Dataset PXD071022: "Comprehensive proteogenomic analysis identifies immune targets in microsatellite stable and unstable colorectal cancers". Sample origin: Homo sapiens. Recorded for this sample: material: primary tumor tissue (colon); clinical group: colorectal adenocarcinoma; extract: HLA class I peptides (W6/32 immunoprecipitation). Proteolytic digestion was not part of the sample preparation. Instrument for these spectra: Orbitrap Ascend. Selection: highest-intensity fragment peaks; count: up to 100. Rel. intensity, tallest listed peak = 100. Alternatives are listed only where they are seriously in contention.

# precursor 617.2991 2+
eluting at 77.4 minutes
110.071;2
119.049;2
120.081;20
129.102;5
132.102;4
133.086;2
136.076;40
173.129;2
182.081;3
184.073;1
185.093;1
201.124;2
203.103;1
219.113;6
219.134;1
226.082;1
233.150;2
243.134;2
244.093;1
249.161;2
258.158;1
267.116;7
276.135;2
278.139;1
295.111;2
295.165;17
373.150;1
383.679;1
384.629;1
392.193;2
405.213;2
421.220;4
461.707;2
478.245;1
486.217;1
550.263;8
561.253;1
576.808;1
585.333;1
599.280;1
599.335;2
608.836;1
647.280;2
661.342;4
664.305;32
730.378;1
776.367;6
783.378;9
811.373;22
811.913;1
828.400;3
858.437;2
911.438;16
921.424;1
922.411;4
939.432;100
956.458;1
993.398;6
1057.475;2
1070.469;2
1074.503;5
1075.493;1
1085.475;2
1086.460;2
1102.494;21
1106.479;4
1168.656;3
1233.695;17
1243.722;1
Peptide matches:
  RTYENFQYL (0.99)
Mods: none
Calculated monoisotopic mass: 1232.5826 Da
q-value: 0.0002
Protein match: C-type lectin domain family 10 member A (CLEC10A, Q8IUN9)
Position in protein: 3-11
Species: Homo sapiens
Precursor neutral mass: 1232.584 Da
Order not shown by the fragments: R1-T2
What each peak is:
* 939.43 = b7
* 136.08 = imm. Y
* 664.31 = b5
* 811.37 = b6
* 1102.49 = b8
* 120.08 = imm. F
* 295.17 = y2
* 911.44 = a7
* 783.38 = a6
* 550.26 = b4
* 1074.50 = a8
* 922.41 = b7-NH3
* 132.10 = y1
* 421.22 = b3
* 1085.48 = b8-NH3
* 461.71 = b7-NH3++
* 405.21 = y3-H2O
* 647.28 = b5-NH3
* 276.14 = int(FQ)
* 226.08 = int(EN-H2O)
* 921.42 = b7-H2O
* 244.09 = int(EN)
* 258.16 = b2